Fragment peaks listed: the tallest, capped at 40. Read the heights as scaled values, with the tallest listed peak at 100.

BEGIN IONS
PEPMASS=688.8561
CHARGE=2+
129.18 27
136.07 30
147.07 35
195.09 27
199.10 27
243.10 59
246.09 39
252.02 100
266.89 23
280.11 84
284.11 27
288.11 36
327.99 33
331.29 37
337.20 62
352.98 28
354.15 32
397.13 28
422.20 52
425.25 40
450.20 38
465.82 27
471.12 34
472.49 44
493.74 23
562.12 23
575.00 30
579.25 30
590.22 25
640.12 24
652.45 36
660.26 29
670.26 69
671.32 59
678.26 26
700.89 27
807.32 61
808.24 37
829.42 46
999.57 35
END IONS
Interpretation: [+42.0106]-AS[+79.9663]PGIEVELLVK (99%)
Molecular formula: C59H102N13O22P
Calculated monoisotopic mass: 1375.7000 Da
Mass error: -1.7 ppm
Bonds covered: 4 of 11
Protein: Up-regulator of cell proliferation (Urgcp, Q5NCI0)
Observed mass: 1375.698 Da
Interpreted peaks:
y1	147.07
y2	246.09
y7	829.42
y9	999.57
y1-H2O	129.18
b3-H3PO4	280.11
b4-H3PO4	337.20
b5-H3PO4	450.20
b6-H3PO4	579.25
b7-H3PO4	678.26
b8-H3PO4	807.32
parent-H3PO4^2	640.12
b8-H3PO4 isotope	808.24

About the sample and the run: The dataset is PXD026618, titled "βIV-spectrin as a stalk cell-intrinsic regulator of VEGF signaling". The sample derives from Mus musculus. Recorded for this sample: material: endothelial cells; extract: phosphopeptide enrichment, TiO2. Data acquired on Orbitrap Fusion Lumos. Fragment m/z values are accurate only to about 0.5.